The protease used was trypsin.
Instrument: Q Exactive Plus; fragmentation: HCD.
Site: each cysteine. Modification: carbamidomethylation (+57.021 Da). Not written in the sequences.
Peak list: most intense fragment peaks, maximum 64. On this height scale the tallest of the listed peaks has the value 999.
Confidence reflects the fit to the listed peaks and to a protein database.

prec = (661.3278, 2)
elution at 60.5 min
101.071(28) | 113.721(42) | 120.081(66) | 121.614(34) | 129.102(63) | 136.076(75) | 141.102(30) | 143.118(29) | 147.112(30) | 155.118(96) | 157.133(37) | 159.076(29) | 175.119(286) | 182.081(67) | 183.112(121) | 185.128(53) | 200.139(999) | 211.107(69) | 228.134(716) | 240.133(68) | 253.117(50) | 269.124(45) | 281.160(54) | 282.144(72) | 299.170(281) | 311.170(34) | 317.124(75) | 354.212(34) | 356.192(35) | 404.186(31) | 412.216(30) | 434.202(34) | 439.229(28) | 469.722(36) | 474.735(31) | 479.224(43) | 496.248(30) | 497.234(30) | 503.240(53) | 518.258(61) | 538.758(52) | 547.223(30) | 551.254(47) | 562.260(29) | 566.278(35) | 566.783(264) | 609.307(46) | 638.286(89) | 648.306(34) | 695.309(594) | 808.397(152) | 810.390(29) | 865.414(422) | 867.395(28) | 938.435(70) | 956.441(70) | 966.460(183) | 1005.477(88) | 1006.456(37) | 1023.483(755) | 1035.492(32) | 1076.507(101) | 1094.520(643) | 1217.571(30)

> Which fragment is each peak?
{"120.081": "imm. F", "157.133": "int(LA-CO)", "159.076": "int(GT)", "175.119": "y1", "185.128": "int(LA)", "200.139": "a2", "211.107": "b2-NH3", "228.134": "b2", "281.160": "b3-H2O", "282.144": "b3-NH3", "299.170": "b3", "356.192": "b4", "404.186": "y3", "439.229": "b5-H2O", "496.248": "b6-H2O", "497.234": "b6-NH3", "503.240": "y10-H2O^2", "538.758": "y11-H2O^2", "551.254": "y4", "638.286": "y5", "695.309": "y6", "808.397": "y7", "865.414": "y8", "966.460": "y9", "1005.477": "y10-H2O", "1006.456": "y10-NH3", "1023.483": "y10", "1076.507": "y11-H2O", "1094.520": "y11"}

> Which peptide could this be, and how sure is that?
NLAGTGIGSFNDR, secure, 99%

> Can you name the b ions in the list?
b2, b3 and b4.

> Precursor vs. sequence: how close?
-0.9 ppm, based on a calculated m/z of 661.3284.

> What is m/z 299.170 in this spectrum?
It is b3 at m/z 299.170: the first 3 residues (NLA), charge 1+.

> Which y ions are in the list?
y1, y3, y4, y5, y6, y7, y8, y9, y10 and y11.